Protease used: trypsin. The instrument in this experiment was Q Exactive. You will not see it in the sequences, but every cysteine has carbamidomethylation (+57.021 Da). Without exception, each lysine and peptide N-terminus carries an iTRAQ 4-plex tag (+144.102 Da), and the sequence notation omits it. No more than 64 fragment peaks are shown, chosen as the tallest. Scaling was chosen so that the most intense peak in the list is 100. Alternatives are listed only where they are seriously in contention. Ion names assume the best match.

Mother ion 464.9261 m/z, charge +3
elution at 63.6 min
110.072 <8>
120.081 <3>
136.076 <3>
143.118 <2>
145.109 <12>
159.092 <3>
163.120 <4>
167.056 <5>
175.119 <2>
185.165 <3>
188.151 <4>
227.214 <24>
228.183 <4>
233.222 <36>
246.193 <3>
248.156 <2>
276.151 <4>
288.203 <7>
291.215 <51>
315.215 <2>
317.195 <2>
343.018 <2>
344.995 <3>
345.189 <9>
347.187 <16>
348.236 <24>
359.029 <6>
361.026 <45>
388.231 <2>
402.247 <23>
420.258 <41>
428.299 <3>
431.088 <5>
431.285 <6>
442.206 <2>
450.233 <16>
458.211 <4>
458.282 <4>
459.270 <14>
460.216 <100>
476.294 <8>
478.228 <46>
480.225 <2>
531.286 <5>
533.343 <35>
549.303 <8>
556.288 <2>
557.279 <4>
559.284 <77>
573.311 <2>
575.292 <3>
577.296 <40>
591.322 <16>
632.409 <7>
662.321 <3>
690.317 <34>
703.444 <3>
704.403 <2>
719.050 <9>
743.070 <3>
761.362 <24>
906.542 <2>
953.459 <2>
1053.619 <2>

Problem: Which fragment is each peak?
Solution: 145.11 cleaved tag | 188.15 a1 | 291.22 y1 | 317.20 a2 | 345.19 b2 | 402.25 y2-H2O | 420.26 y2 | 442.21 b3-H2O | 460.22 b3 | 531.29 a4 | 533.34 y3 | 559.28 b4 | 632.41 y4 | 703.44 y5 | 761.36 b6

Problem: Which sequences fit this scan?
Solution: AEDVMAVIEK
Assignment confidence: 0.99
Probable co-eluting peptide: MAMVLIDQGK [z=3] - 347.19 b2 | 348.24 y2 | 476.29 y3 | 478.23 b3 | 577.30 b4 | 591.32 y4 | 704.40 y5